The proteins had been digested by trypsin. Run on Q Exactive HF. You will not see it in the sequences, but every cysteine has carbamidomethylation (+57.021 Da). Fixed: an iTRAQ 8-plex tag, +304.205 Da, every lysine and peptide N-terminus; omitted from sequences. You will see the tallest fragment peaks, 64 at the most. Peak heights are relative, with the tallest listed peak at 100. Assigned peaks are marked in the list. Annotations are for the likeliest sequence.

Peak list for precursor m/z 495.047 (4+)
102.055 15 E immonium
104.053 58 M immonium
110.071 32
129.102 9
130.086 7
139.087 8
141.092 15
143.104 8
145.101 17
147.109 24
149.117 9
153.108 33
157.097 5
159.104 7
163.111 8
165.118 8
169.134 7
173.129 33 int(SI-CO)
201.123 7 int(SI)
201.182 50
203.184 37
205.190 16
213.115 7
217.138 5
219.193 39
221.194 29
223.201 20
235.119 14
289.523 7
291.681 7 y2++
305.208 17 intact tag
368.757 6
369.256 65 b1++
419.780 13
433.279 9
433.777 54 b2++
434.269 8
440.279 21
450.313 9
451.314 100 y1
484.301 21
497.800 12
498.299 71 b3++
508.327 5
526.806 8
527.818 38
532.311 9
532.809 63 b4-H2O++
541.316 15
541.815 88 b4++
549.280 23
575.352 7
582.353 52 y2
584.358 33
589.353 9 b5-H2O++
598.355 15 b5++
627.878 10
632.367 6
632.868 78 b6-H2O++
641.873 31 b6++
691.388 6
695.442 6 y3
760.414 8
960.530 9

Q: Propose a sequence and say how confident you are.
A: KEESISLMK
Est. probability: 0.99
Could also be: nothing close

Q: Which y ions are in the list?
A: y1, y2 and y3.

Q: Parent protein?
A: Structural maintenance of chromosomes protein (SMC3, A0A452E836), residues 172 to 180 (other genes whose proteins hold it: 4).

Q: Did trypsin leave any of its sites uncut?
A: Total missed: 1 (after K1).

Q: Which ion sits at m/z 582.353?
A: The signal at m/z 582.353 corresponds to y2, namely the last 2 residues (MK), charge 1+.